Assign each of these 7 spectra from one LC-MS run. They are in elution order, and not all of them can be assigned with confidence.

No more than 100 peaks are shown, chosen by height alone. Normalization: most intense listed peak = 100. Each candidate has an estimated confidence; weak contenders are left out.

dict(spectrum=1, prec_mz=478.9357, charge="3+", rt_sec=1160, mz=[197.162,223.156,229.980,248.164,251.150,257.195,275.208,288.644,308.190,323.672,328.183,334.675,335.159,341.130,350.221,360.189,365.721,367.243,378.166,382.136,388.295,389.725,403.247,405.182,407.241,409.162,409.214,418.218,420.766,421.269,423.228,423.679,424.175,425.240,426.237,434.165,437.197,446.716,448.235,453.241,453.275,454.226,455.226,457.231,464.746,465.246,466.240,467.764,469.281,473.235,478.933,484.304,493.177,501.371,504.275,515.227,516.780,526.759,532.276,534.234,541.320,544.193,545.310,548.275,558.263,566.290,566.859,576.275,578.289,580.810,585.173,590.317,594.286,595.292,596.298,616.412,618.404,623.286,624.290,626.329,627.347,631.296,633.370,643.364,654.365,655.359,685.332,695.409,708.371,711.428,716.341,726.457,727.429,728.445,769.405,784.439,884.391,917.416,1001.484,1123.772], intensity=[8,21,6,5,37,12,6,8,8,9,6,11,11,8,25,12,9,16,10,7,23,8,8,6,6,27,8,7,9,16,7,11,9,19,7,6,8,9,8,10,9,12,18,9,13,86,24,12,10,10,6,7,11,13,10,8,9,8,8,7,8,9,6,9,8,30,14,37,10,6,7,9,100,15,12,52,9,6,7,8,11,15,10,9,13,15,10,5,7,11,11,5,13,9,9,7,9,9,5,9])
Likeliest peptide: HLVDEPQN[Deamidated]LIKK
Probability correct: 0.98
Matched intensity: 38%
Explained peaks:
a2 223.156
b2 251.150
y2 275.208
b5-H2O²⁺ 288.644
b3 350.221
y3 388.295
y7²⁺ 421.269
LVDE internal 457.231
b4 465.246
y4 501.371
b5-H2O 576.275
b10²⁺ 580.810
b5 594.286
b5 13C 595.292
b5 13C2 596.298
y5 616.412
PQN[Deamidated]LIK internal 695.409
y6-NH3 727.429
b8-NH3 917.416

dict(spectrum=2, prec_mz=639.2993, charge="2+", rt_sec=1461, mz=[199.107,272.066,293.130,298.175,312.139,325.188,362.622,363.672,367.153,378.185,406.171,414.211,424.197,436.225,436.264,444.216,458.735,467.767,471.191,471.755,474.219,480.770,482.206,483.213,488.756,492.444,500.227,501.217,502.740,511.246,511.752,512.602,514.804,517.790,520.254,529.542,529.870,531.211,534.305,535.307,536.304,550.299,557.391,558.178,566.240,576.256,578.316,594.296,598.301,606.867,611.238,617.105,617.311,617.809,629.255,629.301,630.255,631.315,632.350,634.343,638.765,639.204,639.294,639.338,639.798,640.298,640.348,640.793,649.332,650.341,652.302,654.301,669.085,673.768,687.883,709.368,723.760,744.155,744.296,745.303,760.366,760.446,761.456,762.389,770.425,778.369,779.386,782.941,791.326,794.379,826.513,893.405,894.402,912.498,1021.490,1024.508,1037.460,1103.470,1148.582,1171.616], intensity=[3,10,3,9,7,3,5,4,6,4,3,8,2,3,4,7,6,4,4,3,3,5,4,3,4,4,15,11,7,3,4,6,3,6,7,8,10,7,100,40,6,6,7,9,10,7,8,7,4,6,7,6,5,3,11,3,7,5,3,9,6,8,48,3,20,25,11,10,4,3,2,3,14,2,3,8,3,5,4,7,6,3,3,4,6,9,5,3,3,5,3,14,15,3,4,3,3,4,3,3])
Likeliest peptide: C[Pyro-carbamidomethyl]LKDEDPYVR
Probability correct: 0.60
Explained peaks:
b4-H2O 482.206
b4-H2O 13C 483.213
b4 500.227
y8-NH3²⁺ 502.740
y8²⁺ 511.246
y8²⁺ 13C 511.752
y4 534.305
y4 13C 535.307
b5-H2O 611.238
b5 629.255
b5 13C 630.255
y5-H2O 631.315
p²⁺ 639.294
p²⁺ 13C 639.798
p²⁺ 13C2 640.298
y5 649.332
y5 13C 650.341
b6 744.296
y6-H2O 760.366
y6 778.369
y7 893.405
y7 13C 894.402
y8 1021.490
b9 1103.470

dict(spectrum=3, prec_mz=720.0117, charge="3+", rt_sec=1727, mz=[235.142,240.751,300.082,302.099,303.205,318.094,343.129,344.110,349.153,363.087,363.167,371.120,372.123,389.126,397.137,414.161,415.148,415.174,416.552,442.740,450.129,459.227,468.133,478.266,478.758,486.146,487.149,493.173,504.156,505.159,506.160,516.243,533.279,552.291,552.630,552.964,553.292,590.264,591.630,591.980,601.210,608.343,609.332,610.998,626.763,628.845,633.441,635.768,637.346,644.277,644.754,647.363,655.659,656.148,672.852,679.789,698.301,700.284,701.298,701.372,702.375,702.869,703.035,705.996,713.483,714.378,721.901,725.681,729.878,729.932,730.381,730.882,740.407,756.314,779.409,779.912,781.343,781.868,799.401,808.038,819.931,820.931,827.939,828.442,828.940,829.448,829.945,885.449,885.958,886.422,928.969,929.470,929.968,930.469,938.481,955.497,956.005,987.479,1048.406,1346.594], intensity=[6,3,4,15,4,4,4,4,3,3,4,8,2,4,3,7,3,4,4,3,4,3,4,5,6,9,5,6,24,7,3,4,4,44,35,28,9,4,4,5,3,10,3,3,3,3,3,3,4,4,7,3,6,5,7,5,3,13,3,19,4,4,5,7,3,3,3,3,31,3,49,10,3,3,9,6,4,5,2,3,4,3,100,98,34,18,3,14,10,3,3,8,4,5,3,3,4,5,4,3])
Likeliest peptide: ADDSDPVGGEFLAEGGGVRGPR
Probability correct: 0.90
Matched intensity: 60%
Explained peaks:
DDS-H2O internal 300.082
b3 302.099
DDS internal 318.094
b4-H2O 371.120
b4-H2O 13C 372.123
b4 389.126
DSDP internal 415.148
y9²⁺ 442.740
y10²⁺ 478.266
b5-H2O 486.146
b5-H2O 13C 487.149
b5 504.156
b5 13C 505.159
b5 13C2 506.160
b6 601.210
y12²⁺ 608.343
y13²⁺ 672.852
b7 700.284
y14²⁺ 701.372
y15²⁺ 729.878
y15²⁺ 13C 730.381
y15²⁺ 13C2 730.882
y16²⁺ 779.409
y16²⁺ 13C 779.912
y17²⁺ 827.939
y17²⁺ 13C 828.442
y17²⁺ 13C2 828.940
y17²⁺ 13C3 829.448
y18²⁺ 885.449
y18²⁺ 13C 885.958
y19²⁺ 928.969
y10-NH3 938.481
y10 955.497

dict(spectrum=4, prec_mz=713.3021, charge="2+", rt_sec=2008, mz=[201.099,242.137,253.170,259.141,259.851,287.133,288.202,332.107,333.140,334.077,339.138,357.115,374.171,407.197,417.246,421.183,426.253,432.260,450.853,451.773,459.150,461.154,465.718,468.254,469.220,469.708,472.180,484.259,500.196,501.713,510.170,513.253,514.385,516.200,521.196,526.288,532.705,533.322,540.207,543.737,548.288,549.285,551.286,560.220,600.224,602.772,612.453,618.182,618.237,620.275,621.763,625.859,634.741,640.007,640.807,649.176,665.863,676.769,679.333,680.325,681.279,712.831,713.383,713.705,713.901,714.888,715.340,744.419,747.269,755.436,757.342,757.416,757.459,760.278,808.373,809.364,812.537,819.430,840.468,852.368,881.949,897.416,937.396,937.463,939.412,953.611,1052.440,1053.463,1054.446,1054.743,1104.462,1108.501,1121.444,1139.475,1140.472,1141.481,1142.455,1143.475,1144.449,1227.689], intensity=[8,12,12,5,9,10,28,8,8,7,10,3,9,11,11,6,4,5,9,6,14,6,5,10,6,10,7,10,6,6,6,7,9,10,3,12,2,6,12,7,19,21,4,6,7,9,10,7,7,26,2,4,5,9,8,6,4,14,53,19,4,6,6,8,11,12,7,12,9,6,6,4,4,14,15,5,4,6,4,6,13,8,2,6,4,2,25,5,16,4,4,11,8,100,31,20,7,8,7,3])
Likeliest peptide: [Carbamyl]-GSVSDEEMMELR
Probability correct: 0.85
Matched intensity: 37%
Explained peaks:
a3 259.141
b3 287.133
y2 288.202
SDE internal 332.107
b4 374.171
y3 417.246
SDEE internal 461.154
y4 548.288
b6-H2O 600.224
b6 618.237
y5 679.333
b7 747.269
y6 808.373
y7 937.396
y8 1052.440
y9-H2O 1121.444
y9 1139.475
y9 13C 1140.472
y9 13C2 1141.481

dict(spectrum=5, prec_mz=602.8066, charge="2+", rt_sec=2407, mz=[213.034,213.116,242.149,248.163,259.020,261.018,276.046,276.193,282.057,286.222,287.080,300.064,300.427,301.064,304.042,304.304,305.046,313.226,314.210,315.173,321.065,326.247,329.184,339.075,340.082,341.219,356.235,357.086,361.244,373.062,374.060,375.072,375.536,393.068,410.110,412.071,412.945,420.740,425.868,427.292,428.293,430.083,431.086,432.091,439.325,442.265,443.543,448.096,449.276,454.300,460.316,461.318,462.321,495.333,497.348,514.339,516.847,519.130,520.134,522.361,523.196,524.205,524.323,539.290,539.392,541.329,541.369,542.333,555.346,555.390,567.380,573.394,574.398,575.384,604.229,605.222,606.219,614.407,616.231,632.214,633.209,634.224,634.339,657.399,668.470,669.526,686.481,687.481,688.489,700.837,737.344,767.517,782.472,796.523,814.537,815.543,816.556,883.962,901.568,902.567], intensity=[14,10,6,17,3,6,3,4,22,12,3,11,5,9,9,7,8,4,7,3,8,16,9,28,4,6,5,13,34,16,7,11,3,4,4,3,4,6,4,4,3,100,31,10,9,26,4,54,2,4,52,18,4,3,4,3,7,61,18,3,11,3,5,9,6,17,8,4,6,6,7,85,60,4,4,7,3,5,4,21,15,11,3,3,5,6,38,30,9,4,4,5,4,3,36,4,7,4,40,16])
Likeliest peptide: C[Pyro-carbamidomethyl]C[Carbamidomethyl]SGAIIVLTK
Probability correct: 0.90
Matched intensity: 63%
Explained peaks:
GAI internal 242.149
y2 248.163
a2 276.046
b2 304.042
VLT internal 314.210
SGAI internal 329.184
y3 361.244
b3-H2O 373.062
IVLT internal 427.292
b4-H2O 430.083
b4-H2O 13C 431.086
b4-H2O 13C2 432.091
IIVL internal 439.325
b4 448.096
y4 460.316
y4 13C 461.318
y4 13C2 462.321
b5 519.130
b5 13C 520.134
y5-H2O 555.390
y5 573.394
y5 13C 574.398
b6 632.214
y6-H2O 668.470
y6 686.481
y6 13C 687.481
y6 13C2 688.489
y8-H2O 796.523
y8 814.537
y8 13C 815.543
y9 901.568
y9 13C 902.567

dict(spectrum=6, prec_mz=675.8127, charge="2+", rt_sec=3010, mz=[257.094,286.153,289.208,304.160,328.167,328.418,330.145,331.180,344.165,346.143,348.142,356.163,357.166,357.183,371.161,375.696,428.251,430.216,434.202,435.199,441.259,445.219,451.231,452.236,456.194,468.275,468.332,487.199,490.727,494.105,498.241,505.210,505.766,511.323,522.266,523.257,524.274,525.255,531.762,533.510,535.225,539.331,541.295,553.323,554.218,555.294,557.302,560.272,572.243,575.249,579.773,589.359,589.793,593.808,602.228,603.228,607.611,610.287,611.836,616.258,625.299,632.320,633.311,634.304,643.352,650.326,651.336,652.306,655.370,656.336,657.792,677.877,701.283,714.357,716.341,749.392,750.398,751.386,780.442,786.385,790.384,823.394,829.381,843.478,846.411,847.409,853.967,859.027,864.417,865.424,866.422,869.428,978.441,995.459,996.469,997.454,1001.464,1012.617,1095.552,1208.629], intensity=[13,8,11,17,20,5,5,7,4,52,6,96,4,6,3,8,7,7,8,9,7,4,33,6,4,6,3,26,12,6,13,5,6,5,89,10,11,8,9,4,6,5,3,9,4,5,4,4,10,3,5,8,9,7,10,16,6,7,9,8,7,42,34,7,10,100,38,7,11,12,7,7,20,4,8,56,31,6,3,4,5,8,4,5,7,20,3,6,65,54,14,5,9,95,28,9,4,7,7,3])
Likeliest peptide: C[Pyro-carbamidomethyl]LVMDVQAFER
Probability correct: 0.75
Explained peaks:
b2 257.094
y2-H2O 286.153
y2 304.160
a3 328.167
VMD internal 346.143
b3 356.163
b3 13C 357.166
y3-NH3 434.202
y3 451.231
y3 13C 452.236
b4 487.199
y8²⁺ 498.241
y4 522.266
b5 602.228
y5-H2O 632.320
y5 650.326
y6 749.392
y6 13C 750.398
y7-H2O 846.411
y7 864.417
y7 13C 865.424
y7 13C2 866.422
y8-NH3 978.441
y8 995.459
y8 13C 996.469

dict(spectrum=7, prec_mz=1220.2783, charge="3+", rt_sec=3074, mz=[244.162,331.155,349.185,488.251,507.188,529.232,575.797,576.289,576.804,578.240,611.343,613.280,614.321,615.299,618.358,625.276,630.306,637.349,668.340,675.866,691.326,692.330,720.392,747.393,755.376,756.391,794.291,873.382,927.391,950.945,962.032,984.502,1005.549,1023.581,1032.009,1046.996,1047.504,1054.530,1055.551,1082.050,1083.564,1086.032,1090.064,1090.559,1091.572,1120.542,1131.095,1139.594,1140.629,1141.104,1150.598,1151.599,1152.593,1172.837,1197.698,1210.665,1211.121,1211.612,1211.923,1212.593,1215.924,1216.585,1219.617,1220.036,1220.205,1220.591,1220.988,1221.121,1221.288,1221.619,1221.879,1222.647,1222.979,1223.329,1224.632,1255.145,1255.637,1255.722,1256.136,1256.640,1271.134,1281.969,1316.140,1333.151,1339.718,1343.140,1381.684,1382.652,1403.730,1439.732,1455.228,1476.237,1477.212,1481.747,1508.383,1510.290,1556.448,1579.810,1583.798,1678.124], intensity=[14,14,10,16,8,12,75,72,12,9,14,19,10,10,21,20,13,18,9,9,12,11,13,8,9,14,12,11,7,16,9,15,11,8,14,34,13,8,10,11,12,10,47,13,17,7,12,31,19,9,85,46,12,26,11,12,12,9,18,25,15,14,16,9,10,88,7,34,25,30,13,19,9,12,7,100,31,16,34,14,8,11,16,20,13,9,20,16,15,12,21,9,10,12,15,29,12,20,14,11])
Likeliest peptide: unidentified

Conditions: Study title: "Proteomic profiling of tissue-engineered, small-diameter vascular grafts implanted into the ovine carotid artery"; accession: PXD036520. Source organism: Ovis aries. Tissue homogenised in T-PER with protease inhibitors, acetone precipitation, urea, DTT/iodoacetamide, trypsin digestion, stage-tip desalting; label-free shotgun UHPLC-MS/MS on timsTOF Pro. Digestion protease: trypsin. These spectra were measured on timsTOF Pro.